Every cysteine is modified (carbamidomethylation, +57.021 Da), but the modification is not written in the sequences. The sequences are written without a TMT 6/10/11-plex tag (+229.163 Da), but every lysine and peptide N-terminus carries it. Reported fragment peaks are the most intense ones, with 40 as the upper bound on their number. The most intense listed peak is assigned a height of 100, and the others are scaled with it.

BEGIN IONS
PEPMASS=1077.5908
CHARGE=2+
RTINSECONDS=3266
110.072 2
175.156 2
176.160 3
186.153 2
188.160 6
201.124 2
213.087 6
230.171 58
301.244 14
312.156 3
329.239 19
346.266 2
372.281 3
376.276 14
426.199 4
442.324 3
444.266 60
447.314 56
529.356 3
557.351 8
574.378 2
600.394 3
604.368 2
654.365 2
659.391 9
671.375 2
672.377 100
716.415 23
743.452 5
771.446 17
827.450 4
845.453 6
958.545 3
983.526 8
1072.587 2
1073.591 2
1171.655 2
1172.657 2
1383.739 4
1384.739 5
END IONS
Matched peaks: y1 376.276, y2 447.314, y4 659.391, y5 716.415, y6 845.453, y7 958.545, y8 1072.587, y9 1171.655, y11 1383.739, b1 329.239, b2 444.266, b3 557.351, b4 672.377, b5 771.446, b7 983.526, y6-18 827.450, b4-18 654.365, a1 301.244, a3 529.356, a5 743.452, internal PD 213.087, internal DVP 312.156, internal PDVN 426.199, whole tag 230.171, y8 isotope 1073.591, y9 isotope 1172.657, y11 isotope 1384.739
Candidate sequences:
* VDIDVPDVNIEGPDAK (confidence 99%)
Modifications: only the fixed ones; Precursor mass error: +2.3 ppm; Explained intensity: 93%; Bonds covered: 13 of 15; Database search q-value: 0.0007; Protein match: AHNAK nucleoprotein (Ahnak, E9Q616)

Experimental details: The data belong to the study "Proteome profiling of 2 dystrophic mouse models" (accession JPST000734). Taxon: Mus musculus. Proteins were cut into peptides with trypsin. MS/MS on Q Exactive, fragmentation by HCD.